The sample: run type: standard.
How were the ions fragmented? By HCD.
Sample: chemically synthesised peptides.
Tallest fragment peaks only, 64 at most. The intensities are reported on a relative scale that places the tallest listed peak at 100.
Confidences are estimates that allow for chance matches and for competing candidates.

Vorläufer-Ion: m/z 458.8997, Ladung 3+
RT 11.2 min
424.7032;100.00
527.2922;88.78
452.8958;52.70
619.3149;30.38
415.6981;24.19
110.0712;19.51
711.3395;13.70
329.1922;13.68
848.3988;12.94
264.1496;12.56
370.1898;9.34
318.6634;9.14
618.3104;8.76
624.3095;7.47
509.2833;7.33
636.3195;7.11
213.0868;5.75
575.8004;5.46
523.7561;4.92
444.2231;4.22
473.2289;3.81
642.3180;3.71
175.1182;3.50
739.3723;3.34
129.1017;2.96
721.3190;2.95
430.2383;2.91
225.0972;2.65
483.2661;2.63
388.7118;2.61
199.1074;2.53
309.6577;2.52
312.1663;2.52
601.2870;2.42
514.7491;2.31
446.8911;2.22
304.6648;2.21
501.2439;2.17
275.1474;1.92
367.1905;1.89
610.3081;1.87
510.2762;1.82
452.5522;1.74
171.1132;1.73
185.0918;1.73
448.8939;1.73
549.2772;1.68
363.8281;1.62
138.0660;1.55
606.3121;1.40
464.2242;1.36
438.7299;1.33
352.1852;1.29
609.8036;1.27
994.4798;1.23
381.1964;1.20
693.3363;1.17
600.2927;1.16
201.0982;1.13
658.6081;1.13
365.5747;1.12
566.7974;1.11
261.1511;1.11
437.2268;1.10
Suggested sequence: HSRPASPDPTPGR [0.99]
Mods: none | Chemical formula: C57H91N21O19 | Explained intensity: 88% | Residues whose order the peaks leave open: P4-A5, P11-G12
Fragment assignments: 175.12: y1, 329.19: y3, 430.24: y4, 527.29: y5, 264.15: y5 2+, 642.32: y6, 739.37: y7, 370.19: y7 2+, 575.80: y11 2+, 619.31: y12 2+, 225.10: b2, 381.20: b3, 275.15: b5 2+, 636.32: b6, 318.66: b6 2+, 367.19: b7 2+, 848.40: b8, 424.70: b8 2+, 473.23: b9 2+, 523.76: b10 2+, 312.17: y3-NH3, 509.28: y5-H2O, 624.31: y6-H2O, 566.80: y11-H2O 2+, 610.31: y12-H2O 2+, 618.31: b6-H2O, 309.66: b6-H2O 2+, 415.70: b8-H2O 2+, 464.22: b9-H2O 2+, 514.75: b10-H2O 2+, 452.90: precursor-H2O 3+, 171.11: internal PT-CO, 185.09: internal SP, 199.11: internal PT, 213.09: internal PD, 110.07: Imm-H